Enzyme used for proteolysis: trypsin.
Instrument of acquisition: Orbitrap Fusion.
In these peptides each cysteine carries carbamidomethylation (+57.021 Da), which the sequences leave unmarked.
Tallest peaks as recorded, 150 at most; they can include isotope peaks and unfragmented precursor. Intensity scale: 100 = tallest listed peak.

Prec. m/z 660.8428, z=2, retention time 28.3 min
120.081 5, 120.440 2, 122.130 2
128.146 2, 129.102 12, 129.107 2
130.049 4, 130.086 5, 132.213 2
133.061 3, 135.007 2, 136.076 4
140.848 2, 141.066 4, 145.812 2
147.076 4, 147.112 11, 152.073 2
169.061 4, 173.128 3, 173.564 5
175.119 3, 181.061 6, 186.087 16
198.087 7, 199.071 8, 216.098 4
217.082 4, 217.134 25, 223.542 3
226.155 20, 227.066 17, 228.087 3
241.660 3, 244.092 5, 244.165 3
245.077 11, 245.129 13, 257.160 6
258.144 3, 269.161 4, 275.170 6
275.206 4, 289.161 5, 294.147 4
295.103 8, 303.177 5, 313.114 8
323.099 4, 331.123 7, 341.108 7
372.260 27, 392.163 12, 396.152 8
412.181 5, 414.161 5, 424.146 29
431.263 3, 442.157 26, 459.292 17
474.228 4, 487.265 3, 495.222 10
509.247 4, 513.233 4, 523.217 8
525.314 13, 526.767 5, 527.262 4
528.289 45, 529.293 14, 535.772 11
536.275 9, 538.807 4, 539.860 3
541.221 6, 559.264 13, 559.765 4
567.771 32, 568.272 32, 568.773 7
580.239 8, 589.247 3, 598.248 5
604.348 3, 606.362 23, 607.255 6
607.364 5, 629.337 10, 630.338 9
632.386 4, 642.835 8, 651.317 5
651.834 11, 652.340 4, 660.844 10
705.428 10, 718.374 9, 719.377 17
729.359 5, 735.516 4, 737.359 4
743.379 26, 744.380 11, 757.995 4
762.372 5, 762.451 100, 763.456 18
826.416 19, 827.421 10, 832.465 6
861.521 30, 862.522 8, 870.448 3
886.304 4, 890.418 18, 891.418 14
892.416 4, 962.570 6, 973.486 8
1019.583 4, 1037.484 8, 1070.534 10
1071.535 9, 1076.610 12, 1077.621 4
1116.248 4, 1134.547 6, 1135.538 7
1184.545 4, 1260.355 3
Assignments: 120.081 imm. F, 129.102 y1-H2O, 130.086 y1-NH3, 147.112 y1, 198.087 int(GGT-H2O), 216.098 int(GGT), 217.082 a2, 227.066 b2-H2O, 245.077 b2, 258.144 int(GTV), 275.206 y2, 331.123 int(DGGT), 341.108 b4-H2O, 372.260 y3, 431.263 y8 2+, 442.157 b5-H2O, 459.292 y4, 538.807 y11 2+, 541.221 b6-H2O, 598.248 b7-H2O, 606.362 y5, 607.364 y5 isotope, 651.834 parent-H2O 2+, 652.340 parent-H2O 2+ isotope, 660.844 parent 2+, 705.428 y6, 762.451 y7, 763.456 y7 isotope, 861.521 y8, 862.522 y8 isotope, 962.570 y9, 1019.583 y10, 1076.610 y11, 1077.621 y11 isotope
ID: EDGGTVGVFSPKK (confidence 99%)
Mods: none; Elemental formula: C58H93N15O20; Share of listed intensity explained: 36%; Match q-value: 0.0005; Source protein: Kinesin-like protein KIF1C (KIF1C, O43896); Neutral mass: 1319.671 Da